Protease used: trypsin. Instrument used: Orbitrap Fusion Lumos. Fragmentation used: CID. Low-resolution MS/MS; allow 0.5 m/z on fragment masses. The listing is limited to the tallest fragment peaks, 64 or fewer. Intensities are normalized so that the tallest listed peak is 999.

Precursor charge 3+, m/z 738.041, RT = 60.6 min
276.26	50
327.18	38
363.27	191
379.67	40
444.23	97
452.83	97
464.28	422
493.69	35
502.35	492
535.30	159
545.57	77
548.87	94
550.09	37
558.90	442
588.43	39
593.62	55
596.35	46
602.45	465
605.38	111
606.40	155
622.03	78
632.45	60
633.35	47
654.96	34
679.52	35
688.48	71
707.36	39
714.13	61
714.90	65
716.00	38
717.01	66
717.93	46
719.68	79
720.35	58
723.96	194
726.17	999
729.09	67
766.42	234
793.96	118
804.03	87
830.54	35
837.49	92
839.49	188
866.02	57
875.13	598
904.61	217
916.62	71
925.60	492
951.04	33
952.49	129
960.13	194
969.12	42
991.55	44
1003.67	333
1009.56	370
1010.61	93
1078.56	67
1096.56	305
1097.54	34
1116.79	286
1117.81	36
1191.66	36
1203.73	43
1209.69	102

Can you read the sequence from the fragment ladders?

The precursor sits at m/z 738.041 with charge 3+, so the neutral mass is 2211.101 Da.

Take water plus a proton (19.018) as the start and read the y series from the C-terminus:
y2 276.26: +257.24 = a gap (could be A + W, or C(+57.02) + P, or E + Q, or R + T, in either order)
y3 363.27: +87.01 = S
y4 464.28: +101.01 = T
y5 535.30: +71.02 = A
y6 606.40: +71.10 = A
y7 766.42: +160.02 = C(+57.02)
y8 837.49: +71.07 = A
y9 952.49: +115.00 = D
y10 1009.56: +57.07 = G
y11 1096.56: +87.00 = S
y12 1209.69: +113.13 = L/I
MH+ minus the last y ion: 1002.42 = a stretch that the mass alone does not identify

The b ladder begins at 1.007 (a proton) and is read from the N-terminus:
b2 444.23: +443.22 = a gap (could be D + V, or L/I + T, after taking off the terminal +229.16, in either order)
b3 545.57: +101.34 = T
b4 632.45: +86.88 = S
b ion 904.61: +272.16 = a stretch that the mass alone does not identify
b ion 1003.67: +99.06 = V
b ion 1116.79: +113.12 = L/I
b ion 1203.73: +86.94 = S

That gives <gap 443.22>TS<gap 272.16>VLSGDAC(+57.02)AATS<gap 257.24>; these steps do not settle the rest. Each L may be isoleucine.

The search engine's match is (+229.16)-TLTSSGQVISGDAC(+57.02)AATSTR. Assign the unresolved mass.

Gap 443.22 -> (+229.16)-TL (443.295)
Gap 272.16 -> SGQ (272.112)
Gap 257.24 -> TR (257.149)
Total: 2211.100 Da calculated, 2211.101 Da from the precursor.

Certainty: 0.99
Peaks accounted for: 875.13 (b16++) | 502.35 (b8++) | 925.60 (b17++) | 602.45 (b10++) | 558.90 (b9++) | 464.28 (y4) | 1009.56 (y10) | 1003.67 (b8) | 1096.56 (y11) | 1116.79 (b9) | 766.42 (y7) | 904.61 (b7) | 723.96 (b13++) | 960.13 (b18-H2O++) | 363.27 (y3) | 839.49 (b15++) | 535.30 (y5) | 606.40 (y6) | 952.49 (y9) | 605.38 (y12++) | 1209.69 (y12) | 452.83 (b7++) | 444.23 (b2) | 548.87 (y11++) | 1010.61 (y10 M+1) | 837.49 (y8) | 804.03 (b14++) | 622.03 (b11-H2O++) | 545.57 (b3) | 688.48 (b12++) | 916.62 (b17-H2O++) | 1078.56 (y11-H2O) | 632.45 (b4) | 866.02 (b16-H2O++) | 276.26 (y2) | 596.35 (y12-H2O++) | 991.55 (y10-H2O) | 1203.73 (b10) | 969.12 (b18++) | 588.43 (y6-H2O) | 1191.66 (y12-H2O) | 1117.81 (b9 M+1) | 679.52 (b12-H2O++) | 830.54 (b15-H2O++) | 1097.54 (y11 M+1) | 654.96 (y13++)